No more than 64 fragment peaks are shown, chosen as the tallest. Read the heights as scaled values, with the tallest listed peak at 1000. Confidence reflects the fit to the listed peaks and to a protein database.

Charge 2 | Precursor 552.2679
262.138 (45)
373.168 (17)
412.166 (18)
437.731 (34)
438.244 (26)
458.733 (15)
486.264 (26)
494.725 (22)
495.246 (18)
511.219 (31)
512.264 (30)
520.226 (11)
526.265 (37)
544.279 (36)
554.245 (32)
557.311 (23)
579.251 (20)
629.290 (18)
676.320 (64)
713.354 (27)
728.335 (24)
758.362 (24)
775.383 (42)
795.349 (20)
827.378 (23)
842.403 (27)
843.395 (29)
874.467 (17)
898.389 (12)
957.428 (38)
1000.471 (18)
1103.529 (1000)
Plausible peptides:
1. DNVVREEDK (99%)
Modifications: none; Theoretical neutral mass: 1102.5255 Da; Precursor error: -3.8 ppm; Matched intensity: 74%; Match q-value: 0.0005; From protein: Replication factor C subunit 1 (RFC1, P38630); Location: 288-296; Species: Saccharomyces cerevisiae; Residues whose order the peaks leave open: D1-N2
Peak annotations: 262.138: y2, 520.226: y4, 676.320: y5, 775.383: y6, 874.467: y7, 437.731: y7^2+, 713.354: b6, 842.403: b7, 957.428: b8, 373.168: y3-H2O, 758.362: y6-NH3, 1103.529: precursor

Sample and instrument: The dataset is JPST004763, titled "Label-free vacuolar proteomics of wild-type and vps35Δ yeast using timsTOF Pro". This one is from Saccharomyces cerevisiae. The digestion used trypsin. Source instrument: timsTOF Pro.